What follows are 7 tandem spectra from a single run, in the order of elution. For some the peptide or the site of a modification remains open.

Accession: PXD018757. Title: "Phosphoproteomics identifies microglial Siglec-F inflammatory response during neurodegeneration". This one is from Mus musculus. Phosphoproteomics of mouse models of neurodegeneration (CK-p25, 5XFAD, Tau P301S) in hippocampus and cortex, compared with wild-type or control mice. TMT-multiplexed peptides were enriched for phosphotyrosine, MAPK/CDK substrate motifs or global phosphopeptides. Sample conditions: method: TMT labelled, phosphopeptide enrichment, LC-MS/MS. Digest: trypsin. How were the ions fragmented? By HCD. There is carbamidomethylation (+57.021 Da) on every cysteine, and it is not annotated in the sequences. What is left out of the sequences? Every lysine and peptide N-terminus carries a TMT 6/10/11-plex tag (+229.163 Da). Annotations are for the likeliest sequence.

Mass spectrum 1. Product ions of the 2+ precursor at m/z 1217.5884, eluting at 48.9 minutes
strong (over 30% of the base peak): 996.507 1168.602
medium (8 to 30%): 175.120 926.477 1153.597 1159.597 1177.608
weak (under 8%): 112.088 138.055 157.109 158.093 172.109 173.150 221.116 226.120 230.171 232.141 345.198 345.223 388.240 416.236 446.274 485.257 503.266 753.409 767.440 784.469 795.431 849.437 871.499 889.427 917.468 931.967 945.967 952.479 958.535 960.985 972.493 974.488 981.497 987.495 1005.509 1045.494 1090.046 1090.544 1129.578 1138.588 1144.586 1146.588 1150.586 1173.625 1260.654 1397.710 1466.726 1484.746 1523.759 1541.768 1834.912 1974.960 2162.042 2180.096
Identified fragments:
  175.120 y1 +R
  232.141 y2 +G
  345.223 y3 +L
  446.274 y4 +T
  784.469 y8
  871.499 y9 +S
  958.535 y10 +S
  1173.625 y12 +QS
  1260.654 y13 +S
  1397.710 y14 +H
  1484.746 y15 +S
  1541.768 y16 +G
  849.437 y17 2+ +R
  926.477 y19 2+ +PG
  345.198 b1 +D
  416.236 b2 +A
  157.109 y1-H2O
  158.093 y1-NH3
  767.440 y8-NH3
  1466.726 y15-H2O
  1523.759 y16-H2O
  1834.912 y19-NH3
  917.468 y19-H2O 2+
  960.985 y20-H3PO4 2+
  485.257 b3-H3PO4
  795.431 b6-H3PO4
  889.427 b17-H3PO4 2+
  945.967 b18-H3PO4 2+
  388.240 a2
  1168.602 parent-H3PO4 2+
  226.120 int(PGA)
  112.088 immonium R-NH3
  230.171 whole tag
Plausible peptides:
- DAS(+79.97)PGRGSHSQSSSPGALTLGR [high]
Error: +0.9 ppm; Intensity explained: 60%; Protein match: Synapsin-1 (Syn1, O88935)

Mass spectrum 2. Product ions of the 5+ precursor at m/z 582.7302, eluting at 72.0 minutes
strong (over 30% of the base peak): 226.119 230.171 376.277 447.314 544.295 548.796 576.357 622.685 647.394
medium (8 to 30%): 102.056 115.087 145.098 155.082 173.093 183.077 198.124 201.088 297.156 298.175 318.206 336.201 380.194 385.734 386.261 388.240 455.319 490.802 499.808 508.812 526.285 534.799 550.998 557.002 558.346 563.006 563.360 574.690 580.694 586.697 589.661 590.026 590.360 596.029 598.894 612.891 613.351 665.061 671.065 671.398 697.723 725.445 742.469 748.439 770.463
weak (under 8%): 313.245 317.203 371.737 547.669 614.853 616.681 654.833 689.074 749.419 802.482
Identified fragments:
  376.277 y1 +K
  447.314 y2 +A
  576.357 y3 +E
  647.394 y4 +A
  748.439 y5 +T
  317.203 b1 +S
  388.240 b2 +A
  548.796 b6 2+
  654.833 b8 2+ +PD
  589.661 b10 3+ +TK
  622.685 b11 3+ +V
  697.723 b13 3+ +PQ
  558.346 y3-H2O
  544.295 b4-H3PO4
  499.808 b6-H3PO4 2+
  145.098 int(AT-CO)
  155.082 int(AT-H2O)
  173.093 int(AT)
  183.077 int(AE-H2O)
  198.124 int(PQ-CO)
  201.088 int(AE)
  226.119 int(PQ)
  297.156 int(PQA)
  455.319 int(PK)
  671.398 int(KPDT)
  770.463 int(PDTKV)
  102.056 immonium E
  230.171 whole tag
Plausible peptides:
- SASS(+79.97)PKPDTKVPQATAEAK [medium]
- SAS(+79.97)SPKPDTKVPQATAEAK [very low]
Localization is not certain.
Protein match: Cell cycle exit and neuronal differentiation protein 1 (Cend1, Q9JKC6)

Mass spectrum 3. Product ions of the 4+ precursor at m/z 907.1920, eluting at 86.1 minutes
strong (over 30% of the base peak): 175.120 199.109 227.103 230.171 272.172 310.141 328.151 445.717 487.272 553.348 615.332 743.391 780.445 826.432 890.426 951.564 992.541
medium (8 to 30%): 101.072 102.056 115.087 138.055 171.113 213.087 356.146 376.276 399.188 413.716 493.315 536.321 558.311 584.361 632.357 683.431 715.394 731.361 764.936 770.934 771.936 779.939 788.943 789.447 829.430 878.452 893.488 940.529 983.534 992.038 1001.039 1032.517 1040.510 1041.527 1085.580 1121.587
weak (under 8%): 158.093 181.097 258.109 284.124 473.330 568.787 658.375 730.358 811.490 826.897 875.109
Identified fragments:
  175.120 y1 +R
  553.348 y5
  951.564 y9
  487.272 b2 +EQ
  558.311 b3 +A
  615.332 b4 +G
  743.391 b5 +Q
  890.426 b6 +M(+15.99)
  158.093 y1-NH3
  536.321 y5-NH3
  779.939 y15-H3PO4 2+
  992.038 y19-H3PO4 2+
  1032.517 y19-NH3 2+
  826.432 b6-CH4SO
  715.394 a5
  258.109 int(AGE)
  284.124 int(GEP)
  310.141 int(PET-H2O)
  328.151 int(PET)
  399.188 int(PETA)
  101.072 immonium Q
  102.056 immonium E
  230.171 whole tag
Plausible peptides:
- EQAGQM(+15.99)PETAAGEPTPEPPRTSS(+79.97)PTSLPPLAR [low]
- EQAGQM(+15.99)PETAAGEPT(+79.97)PEPPRTSSPTSLPPLAR [very low]
- EQAGQM(+15.99)PET(+79.97)AAGEPTPEPPRTSSPTSLPPLAR [very low]
- EQAGQM(+15.99)PETAAGEPTPEPPRTS(+79.97)SPTSLPPLAR [very low]
Localization is not certain.
Protein match: Eukaryotic translation initiation factor 4 gamma 3 (Eif4g3, Q80XI3)

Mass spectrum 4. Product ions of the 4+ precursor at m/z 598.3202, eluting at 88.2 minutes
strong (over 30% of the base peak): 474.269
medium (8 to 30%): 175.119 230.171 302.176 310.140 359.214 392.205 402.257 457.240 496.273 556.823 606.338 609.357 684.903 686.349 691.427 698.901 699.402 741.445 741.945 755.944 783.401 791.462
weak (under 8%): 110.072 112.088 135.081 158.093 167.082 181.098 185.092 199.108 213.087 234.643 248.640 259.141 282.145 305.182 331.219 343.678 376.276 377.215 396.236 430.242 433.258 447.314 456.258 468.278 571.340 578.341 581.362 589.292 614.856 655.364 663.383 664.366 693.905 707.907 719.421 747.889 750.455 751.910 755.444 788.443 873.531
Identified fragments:
  175.119 y1 +R
  377.215 y3 +TT
  474.269 y4 +P
  589.292 y5 +D
  686.349 y6 +P
  343.678 y6 2+
  783.401 y7 +P
  392.205 y7 2+
  359.214 b1 +E
  496.273 b2 +H
  248.640 b2 2+
  609.357 b3 +L
  305.182 b3 2+
  747.889 b11 2+
  158.093 y1-NH3
  259.141 y2-NH3
  456.258 y4-H2O
  457.240 y4-NH3
  791.462 b5-H3PO4
  396.236 b5-H3PO4 2+
  571.340 b8-H3PO4 2+
  614.856 b9-H3PO4 2+
  663.383 b10-H3PO4 2+
  698.901 b11-H3PO4 2+
  755.444 b12-H3PO4 2+
  331.219 a1
  468.278 a2
  581.362 a3
  167.082 int(SP-H2O)
  181.098 int(PT-H2O)
  185.092 int(SP)
  199.108 int(PT)
  213.087 int(PD)
  310.140 int(PPD)
  606.338 int(PPRSPA)
  110.072 immonium H
  112.088 immonium R-NH3
  230.171 whole tag
  699.402 b11-H3PO4 2+ 13C
  755.944 b12-H3PO4 2+ 13C
Plausible peptides:
- EHLLS(+79.97)PPRSPALPPDPTTR [high]
Error: +6.6 ppm; Intensity explained: 72%; Protein match: Protein shisa-7 (Shisa7, Q8C3Q5)

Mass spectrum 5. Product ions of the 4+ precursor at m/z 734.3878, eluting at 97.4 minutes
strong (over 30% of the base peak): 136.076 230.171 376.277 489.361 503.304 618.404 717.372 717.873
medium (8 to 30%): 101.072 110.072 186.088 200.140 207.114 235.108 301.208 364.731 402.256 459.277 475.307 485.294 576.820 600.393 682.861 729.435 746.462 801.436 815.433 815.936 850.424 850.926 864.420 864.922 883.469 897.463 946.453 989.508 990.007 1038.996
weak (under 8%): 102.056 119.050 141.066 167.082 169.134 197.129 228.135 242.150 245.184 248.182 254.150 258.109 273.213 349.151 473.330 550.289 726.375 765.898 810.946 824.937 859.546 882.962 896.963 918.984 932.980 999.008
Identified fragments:
  376.277 y1 +K
  489.361 y2 +L
  245.184 y2 2+
  618.404 y3 +E
  746.462 y4 +Q
  859.546 y5 +L
  301.208 b1 +A
  402.256 b2 +T
  503.304 b3 +T
  576.820 b9 2+
  682.861 b11 2+ +PD
  864.420 b14 2+ +S(+79.97)PV
  600.393 y3-H2O
  729.435 y4-NH3
  364.731 y4-H2O 2+
  990.007 y15-NH3 2+
  485.294 b3-H2O
  717.372 b12-H3PO4 2+
  765.898 b13-H3PO4 2+
  815.433 b14-H3PO4 2+
  896.963 b15-H3PO4 2+
  989.508 b17-H3PO4 2+
  273.213 a1
  475.307 a3
  169.134 int(PV-CO)
  186.088 int(QG)
  197.129 int(PV)
  200.140 int(NL-CO)
  207.114 int(YA-CO)
  228.135 int(NL)
  235.108 int(YA)
  242.150 int(LQ)
  258.109 int(QE)
  349.151 int(YAN)
  101.072 immonium Q
  102.056 immonium E
  136.076 immonium Y
  230.171 whole tag
  717.873 b12-H3PO4 2+ 13C
  815.936 b14-H3PO4 2+ 13C
  864.922 b14 2+ 13C
  897.463 b15-H3PO4 2+ 13C
Plausible peptides:
- ATTPPNQGRPDS(+79.97)PVYANLQELK [high]
Error: +5.7 ppm; Intensity explained: 82%; Protein match: Rho GTPase-activating protein 12 (Arhgap12, Q8C0D4)

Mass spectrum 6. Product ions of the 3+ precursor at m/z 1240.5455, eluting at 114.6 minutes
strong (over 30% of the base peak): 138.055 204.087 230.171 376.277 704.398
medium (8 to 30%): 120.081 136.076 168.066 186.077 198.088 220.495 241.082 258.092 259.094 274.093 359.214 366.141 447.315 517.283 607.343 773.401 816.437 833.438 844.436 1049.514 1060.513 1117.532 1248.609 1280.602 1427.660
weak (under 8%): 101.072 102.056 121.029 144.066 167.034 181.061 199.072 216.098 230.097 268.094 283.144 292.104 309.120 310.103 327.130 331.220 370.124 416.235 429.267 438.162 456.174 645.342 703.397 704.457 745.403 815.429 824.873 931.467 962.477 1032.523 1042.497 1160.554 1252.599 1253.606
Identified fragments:
  376.277 y1 +K
  447.315 y2 +A
  607.343 y3 +C
  704.398 y4 +P
  833.438 y5 +E
  962.477 y6 +E
  1049.514 y7 +S
  1248.609 y9 +AQ
  359.214 b1 +E
  416.235 b2 +G
  517.283 b3 +T
  645.342 b4 +Q
  773.401 b5 +Q
  844.436 b6 +A
  931.467 b7 +S
  1060.513 b8 +E
  1117.532 b9 +G
  1280.602 b10 +Y
  1427.660 b11 +F
  815.429 y5-H2O
  1160.554 y8-NH3
  1042.497 b8-H2O
  331.220 a1
  745.403 a5
  816.437 a6
  1032.523 a8
  1252.599 a10
  198.088 int(SQ-H2O)
  216.098 int(SQ)
  230.097 int(PC-CO)
  241.082 int(EE-H2O)
  258.092 int(PC)
  259.094 int(EE)
  101.072 immonium Q
  102.056 immonium E
  120.081 immonium F
  136.076 immonium Y
  230.171 whole tag
  1253.606 a10 13C
Plausible peptides:
- EGTQQASEGYFSQS(+79.97)QEEEFAQSEEPCAK [low]
- EGTQQASEGYFS(+79.97)QSQEEEFAQSEEPCAK [low]
Localization is not certain.
Protein match: Drebrin (Dbn1, A0A0R4J1E3)

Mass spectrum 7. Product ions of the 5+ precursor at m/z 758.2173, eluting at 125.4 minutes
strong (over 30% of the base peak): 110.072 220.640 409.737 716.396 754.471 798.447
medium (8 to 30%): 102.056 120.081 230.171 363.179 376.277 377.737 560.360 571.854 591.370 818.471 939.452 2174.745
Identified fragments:
  376.277 y1 +K
  818.471 y5
  409.737 y5 2+
  571.854 b6 2+
  716.396 b9 2+ +SSD
  560.360 y3-CH4SO
  754.471 y5-CH4SO
  377.737 y5-CH4SO 2+
  102.056 immonium E
  230.171 whole tag
Plausible peptides:
- KQELANSSDVTLPDRPLS(+79.97)PPLTAPPTM(+15.99)K [low]
- KQELANSSDVTLPDRPLSPPLT(+79.97)APPTM(+15.99)K [very low]
- KQELANSSDVT(+79.97)LPDRPLSPPLTAPPTM(+15.99)K [very low]
Localization is not certain.